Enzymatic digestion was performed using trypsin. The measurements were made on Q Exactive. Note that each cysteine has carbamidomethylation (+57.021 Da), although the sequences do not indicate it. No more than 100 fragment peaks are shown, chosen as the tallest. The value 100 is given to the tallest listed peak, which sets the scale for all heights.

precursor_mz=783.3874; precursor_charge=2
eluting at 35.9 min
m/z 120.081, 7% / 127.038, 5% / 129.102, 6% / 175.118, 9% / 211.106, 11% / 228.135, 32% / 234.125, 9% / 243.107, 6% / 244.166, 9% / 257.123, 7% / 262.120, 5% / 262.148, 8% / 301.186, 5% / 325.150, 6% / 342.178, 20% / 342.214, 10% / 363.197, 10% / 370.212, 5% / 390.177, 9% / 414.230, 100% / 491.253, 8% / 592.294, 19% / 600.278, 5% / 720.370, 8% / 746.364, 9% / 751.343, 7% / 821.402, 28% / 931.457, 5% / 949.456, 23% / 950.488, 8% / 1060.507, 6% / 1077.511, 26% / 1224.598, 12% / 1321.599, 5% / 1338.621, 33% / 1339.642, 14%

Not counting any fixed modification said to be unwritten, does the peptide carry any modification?
No reportable modification.

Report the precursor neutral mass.
1564.760 Da, calculated as (m/z − 1.00728) × 2.

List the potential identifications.
VQNFQQTQTQTSR - 99%

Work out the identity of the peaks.
120.081 is imm. F; 175.118 is y1; 211.106 is b2-NH3; 228.135 is b2; 243.107 is int(QN); 257.123 is int(QQ); 262.148 is y2; 325.150 is b3-NH3; 342.178 is b3; 363.197 is y3; 491.253 is y4; 592.294 is y5; 600.278 is b5-NH3; 720.370 is y6; 821.402 is y7; 931.457 is y8-H2O; 949.456 is y8; 1060.507 is y9-NH3; 1077.511 is y9; 1224.598 is y10; 1321.599 is y11-NH3; 1338.621 is y11